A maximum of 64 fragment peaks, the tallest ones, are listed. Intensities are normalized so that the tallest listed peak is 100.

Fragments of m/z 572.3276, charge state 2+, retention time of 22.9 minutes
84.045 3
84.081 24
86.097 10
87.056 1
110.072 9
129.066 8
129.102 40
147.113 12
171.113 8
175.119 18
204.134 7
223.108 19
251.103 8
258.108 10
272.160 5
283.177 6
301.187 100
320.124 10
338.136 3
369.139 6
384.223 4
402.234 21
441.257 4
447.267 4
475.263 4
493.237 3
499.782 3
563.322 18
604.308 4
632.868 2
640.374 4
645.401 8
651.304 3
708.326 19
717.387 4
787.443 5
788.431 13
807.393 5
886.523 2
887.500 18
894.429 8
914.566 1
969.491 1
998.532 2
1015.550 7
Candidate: KQVALEATQR - near certain
PTMs: none
Chemical formula: C48H86N16O16
Precursor mass error: -0.1 ppm
Cleavages seen: 7 of 9
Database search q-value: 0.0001
Protein match: Calcium-binding and coiled-coil domain-containing protein 2 (Calcoco2, A2A6M5)
Stretches of unproven order: A7-Q9
Ion assignments: y1 at 175.119; y4 at 475.263; y5 at 604.308; y6 at 717.387; y7 at 788.431; y8 at 887.500; y9 at 1015.550; y9-NH3 at 998.532; precursor-H2O^2+ at 563.322; immonium E-H2O at 84.045; immonium K-NH3 at 84.081; immonium L/I at 86.097
Likely also present: SYSVGASGSSSR/2 at m/z 572.77, with b2 at 251.103; b3 at 338.136; y5 at 493.237; y7 at 651.304; y8 at 708.326; y9 at 807.393; y10 at 894.429

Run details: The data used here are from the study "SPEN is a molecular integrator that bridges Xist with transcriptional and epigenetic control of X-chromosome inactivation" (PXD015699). The material is from Mus musculus. Conditions of this sample: material: nuclear extract; extract: GFP-trap immunoprecipitate. The digestion used trypsin. Acquired on Q Exactive HF-X with HCD.